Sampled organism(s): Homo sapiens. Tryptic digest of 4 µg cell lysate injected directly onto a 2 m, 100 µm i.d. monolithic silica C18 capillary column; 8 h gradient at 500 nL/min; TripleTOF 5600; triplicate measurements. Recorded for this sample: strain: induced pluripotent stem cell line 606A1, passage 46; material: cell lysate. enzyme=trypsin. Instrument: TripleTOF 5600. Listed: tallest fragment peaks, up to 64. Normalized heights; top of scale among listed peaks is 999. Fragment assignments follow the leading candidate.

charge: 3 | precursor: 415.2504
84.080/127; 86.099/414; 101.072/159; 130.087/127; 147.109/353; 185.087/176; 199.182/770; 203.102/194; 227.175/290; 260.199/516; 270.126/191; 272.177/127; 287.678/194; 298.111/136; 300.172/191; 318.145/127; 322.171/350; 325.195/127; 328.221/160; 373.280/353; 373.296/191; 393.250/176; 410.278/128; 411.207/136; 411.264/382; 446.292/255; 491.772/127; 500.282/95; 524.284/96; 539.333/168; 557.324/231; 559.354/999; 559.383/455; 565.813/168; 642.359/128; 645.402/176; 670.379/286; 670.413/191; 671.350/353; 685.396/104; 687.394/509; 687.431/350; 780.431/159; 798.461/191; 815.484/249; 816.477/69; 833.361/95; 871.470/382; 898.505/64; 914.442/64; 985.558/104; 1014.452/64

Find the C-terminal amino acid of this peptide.
K, lysine.

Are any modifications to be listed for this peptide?
No.

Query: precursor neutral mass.
Evaluating 3 × (m/z − 1.00728) gives 1242.729 Da.

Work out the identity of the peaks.
260.199 -> y2 +IK, 373.280 -> y3 +L, 559.354 -> y4 +W, 687.431 -> y5 +Q, 815.484 -> y6 +Q, 227.175 -> b2 +LI, 328.221 -> b3 +T, 557.324 -> b5 +TQ, 685.396 -> b6 +Q, 871.470 -> b7 +W, 130.087 -> y1-NH3, 798.461 -> y6-NH3, 898.505 -> y7-H2O, 500.282 -> y8-H2O 2+, 411.264 -> b4-H2O, 199.182 -> a2, 203.102 -> int. TT, 272.177 -> int. WL-CO, 300.172 -> int. WL, 84.080 -> Imm-K-NH3, 86.099 -> Imm-L/I, 101.072 -> Imm-Q

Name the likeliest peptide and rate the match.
{"LITTQQWLIK": "99%"}